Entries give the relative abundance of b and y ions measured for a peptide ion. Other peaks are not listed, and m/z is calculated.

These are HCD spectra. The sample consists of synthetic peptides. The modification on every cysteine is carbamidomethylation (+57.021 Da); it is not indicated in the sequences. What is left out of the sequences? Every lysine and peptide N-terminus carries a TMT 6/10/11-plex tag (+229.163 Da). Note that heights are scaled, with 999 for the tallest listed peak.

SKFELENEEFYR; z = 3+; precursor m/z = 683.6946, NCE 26
175.119 260 y1
317.202 40 b1
337.734 120 b2++
338.182 20 y2
411.268 100 b3++
475.789 539 b4++
485.251 250 y3
532.331 210 b5++
596.853 410 b6++
614.293 200 y4
653.874 160 b7++
718.395 519 b8++
743.336 50 y5
782.917 999 b9++
856.451 500 b10++
857.379 180 y6
866.941 70 y11++
937.982 250 b11++
986.421 110 y7
1099.505 200 y8
1228.548 40 y9
1375.616 40 y10

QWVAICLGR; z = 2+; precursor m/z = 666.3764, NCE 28
175.119 350 y1
232.140 70 y2
345.224 80 y3
358.229 999 b1
505.255 120 y4
544.308 300 b2
618.339 90 y5
643.377 330 b3
689.376 260 y6
714.414 280 b4
788.445 190 y7
827.498 210 b5
974.524 300 y8
987.528 80 b6
1100.612 40 b7
1157.634 70 b8

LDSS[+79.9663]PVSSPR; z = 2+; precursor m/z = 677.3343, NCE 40
175.119 999 y1
272.172 290 y2
343.254 360 b1
359.204 170 y3
446.236 210 y4
458.281 669 b2
545.313 130 b3
642.357 709 y6
908.433 40 b6

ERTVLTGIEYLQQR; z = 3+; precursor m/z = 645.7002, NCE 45
175.119 999 y1
258.161 240 b2++
303.178 130 y2
308.684 150 b3++
359.213 270 b1
414.761 60 b5++
431.236 200 y3
465.285 100 b6++
493.795 390 b7++
515.314 90 b2
544.320 220 y4
550.337 210 b8++
614.859 450 b9++
616.362 50 b3
696.390 70 b10++
707.383 330 y5
715.430 170 b4
828.514 80 b5
836.426 220 y6
929.562 40 b6
949.510 80 y7
986.583 280 b7
1006.532 140 y8
1099.667 70 b8
1107.579 150 y9
1220.663 60 y10
1228.710 150 b9
1391.773 40 b10

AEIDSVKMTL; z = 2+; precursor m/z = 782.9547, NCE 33
301.207 360 b1
430.250 599 b2
543.334 200 b3
601.363 759 b7++
658.361 999 b4
666.883 759 b8++
717.407 799 b9++
721.448 280 y4
745.393 200 b5
820.516 80 y5
844.461 240 b6
907.548 719 y6
1022.575 280 y7
1135.659 200 y8
1264.702 160 y9

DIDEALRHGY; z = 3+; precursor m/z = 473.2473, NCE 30
182.081 260 y1
239.103 270 y2
323.177 50 y5++
345.197 210 b1
358.696 280 y6++
376.162 130 y3
423.217 210 y7++
458.281 290 b2
521.790 699 b7++
532.263 300 y4
573.308 999 b3
590.320 370 b8++
618.830 320 b9++
645.347 470 y5
702.351 490 b4
716.384 280 y6
773.388 180 b5
845.426 70 y7
886.472 60 b6

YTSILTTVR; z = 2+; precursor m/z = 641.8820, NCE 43
175.119 999 y1
274.187 150 y2
375.235 90 y3
393.234 310 b1
445.769 30 y8++
476.283 100 y4
494.281 180 b2
581.313 669 b3
589.367 80 y5
694.397 639 b4
702.451 40 y6
789.483 100 y7
807.481 270 b5
890.531 260 y8
908.529 80 b6
1009.577 40 b7